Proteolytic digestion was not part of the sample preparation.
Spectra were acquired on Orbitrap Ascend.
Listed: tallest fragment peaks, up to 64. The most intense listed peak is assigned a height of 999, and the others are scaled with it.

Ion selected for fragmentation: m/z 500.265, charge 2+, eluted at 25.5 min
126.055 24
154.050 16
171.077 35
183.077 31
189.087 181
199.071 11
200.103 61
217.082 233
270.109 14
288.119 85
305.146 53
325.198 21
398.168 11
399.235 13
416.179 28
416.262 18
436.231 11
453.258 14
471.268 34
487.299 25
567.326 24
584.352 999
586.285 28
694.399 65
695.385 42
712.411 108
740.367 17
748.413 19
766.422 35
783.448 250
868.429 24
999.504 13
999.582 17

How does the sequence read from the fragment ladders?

Given a precursor m/z of 500.265 and a charge of 2+, the neutral mass equals 998.515 Da.

Take water plus a proton (19.018) as the start and read the y series from the C-terminus:
y 416.262: +397.244 = residues left unassigned
y 487.299: +71.037 = A
y 584.352: +97.053 = P
y 712.411: +128.059 = Q
y 783.448: +71.037 = A
MH+ exceeds the last y ion by 216.07, corresponding to a gap consistent with C + L/I, or D + T, or E + S

Reading from the N-terminal end, the b series starts at a proton (1.007):
b2 217.082: +216.075 = a gap consistent with C + L/I, or D + T, or E + S
b3 288.119: +71.037 = A
b4 416.179: +128.060 = Q
b 740.367: +324.188 = residues left unassigned
b 868.429: +128.062 = Q
Spacing between the final b ion and MH+ minus water: 113.08 = L/I

From b 740.367, y 416.262 and the neutral mass: 156.10 = R

Result: [gap 216.075]AQPARQL, incomplete where a mass is shown. Any L could be I.

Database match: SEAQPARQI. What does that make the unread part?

216.075 Da is SE, whose residues add up to 216.075.
Calculated mass 998.515 Da; observed 998.515 Da.

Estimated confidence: 0.99
Fragment assignments:
- a(2)+, 189.087
- b(2)-H2O+, 199.071
- AQ internal, 200.103
- b(2)+, 217.082
- b(3)-H2O+, 270.109
- b(3)+, 288.119
- PAR internal, 325.198
- b(4)-H2O+, 398.168
- y(3)-NH3+, 399.235
- b(4)+, 416.179
- y(3)+, 416.262
- QPAR internal, 453.258
- y(4)+, 487.299
- y(5)-NH3+, 567.326
- y(5)+, 584.352
- y(6)-NH3+, 695.385
- y(6)+, 712.411
- b(7)+, 740.367
- y(7)-NH3+, 766.422
- y(7)+, 783.448
- b(8)+, 868.429